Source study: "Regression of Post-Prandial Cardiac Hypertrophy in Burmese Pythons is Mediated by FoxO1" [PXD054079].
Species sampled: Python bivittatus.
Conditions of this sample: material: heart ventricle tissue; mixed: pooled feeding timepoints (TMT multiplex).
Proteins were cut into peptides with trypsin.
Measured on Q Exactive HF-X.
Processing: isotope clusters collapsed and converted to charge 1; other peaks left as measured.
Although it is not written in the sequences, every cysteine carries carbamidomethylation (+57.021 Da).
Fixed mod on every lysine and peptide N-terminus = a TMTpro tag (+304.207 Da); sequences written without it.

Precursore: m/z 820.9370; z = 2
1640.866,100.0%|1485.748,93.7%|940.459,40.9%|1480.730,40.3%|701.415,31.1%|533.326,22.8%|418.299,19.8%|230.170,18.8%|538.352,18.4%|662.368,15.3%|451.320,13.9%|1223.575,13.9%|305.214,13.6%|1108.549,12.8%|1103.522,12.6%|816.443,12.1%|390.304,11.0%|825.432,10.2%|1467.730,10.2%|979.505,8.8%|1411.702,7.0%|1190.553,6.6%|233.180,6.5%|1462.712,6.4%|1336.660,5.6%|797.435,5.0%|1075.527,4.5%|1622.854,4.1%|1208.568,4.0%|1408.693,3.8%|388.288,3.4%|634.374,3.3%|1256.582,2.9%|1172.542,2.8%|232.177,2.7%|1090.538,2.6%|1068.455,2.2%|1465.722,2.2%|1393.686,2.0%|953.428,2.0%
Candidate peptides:
1. IDEYDYSK | 99%
Mods: only the fixed ones; Elemental formula: C62[13C]14H115N11[15N]4O24; Calculated monoisotopic mass: 1639.8590 Da; Matched intensity: 64%; Cleavages seen: 7 of 7; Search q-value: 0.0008; Protein: Succinate dehydrogenase [ubiquinone] flavoprotein subunit, mitochondrial (LOC103055336, A0A9F2RA87); Organism: Python bivittatus; Residues the ladder does not order: none
Assigned peaks: y1 at 451.320; y2 at 538.352; y3 at 701.415; y4 at 816.443; y5 at 979.505; y6 at 1108.549; y7 at 1223.575; b1 at 418.299; b2 at 533.326; b3 at 662.368; b4 at 825.432; b5 at 940.459; b6 at 1103.522; b7 at 1190.553; y6-H2O at 1090.538; b7-H2O at 1172.542; a1 at 390.304; a3 at 634.374; a4 at 797.435; a6 at 1075.527; precursor at 1640.866; intact tag at 305.214